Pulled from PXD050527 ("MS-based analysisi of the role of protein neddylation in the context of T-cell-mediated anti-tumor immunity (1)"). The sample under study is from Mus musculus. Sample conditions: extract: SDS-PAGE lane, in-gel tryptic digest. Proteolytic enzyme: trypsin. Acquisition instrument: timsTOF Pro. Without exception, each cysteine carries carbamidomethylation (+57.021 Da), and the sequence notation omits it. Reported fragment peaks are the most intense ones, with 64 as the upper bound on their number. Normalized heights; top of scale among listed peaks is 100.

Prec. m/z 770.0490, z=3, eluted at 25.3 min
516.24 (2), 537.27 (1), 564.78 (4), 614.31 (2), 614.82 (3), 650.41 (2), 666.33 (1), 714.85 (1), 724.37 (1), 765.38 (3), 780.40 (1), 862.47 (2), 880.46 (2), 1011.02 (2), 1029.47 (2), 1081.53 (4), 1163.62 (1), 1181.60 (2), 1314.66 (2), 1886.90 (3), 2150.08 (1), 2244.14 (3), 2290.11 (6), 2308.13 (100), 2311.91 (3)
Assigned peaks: 537.27 y4, 666.33 y5 +E, 880.46 y7 +TL, 1081.53 y9 +SN, 1011.02 y17++, 2150.08 y18 +E, 516.24 b5, 1029.47 b9, 564.78 b10++ +V, 614.31 b11++ +V, 1314.66 b12 +S, 714.85 b13++ +N, 765.38 b14++ +T, 1886.90 b17 +LED, 1163.62 b11-CH4SO, 2308.13 precursor
Ranked matches:
  ASEDLKTHM(+15.99)VVSNTLEDFQK (confidence 0.99)
Modifications: oxidation on M9
Formula: C98H158N26O36S
Monoisotopic mass: 2307.1053 Da
Precursor error: +8.6 ppm
Matched intensity: 85%
Cleavages seen: 12 of 19
Neutral mass: 2307.125 Da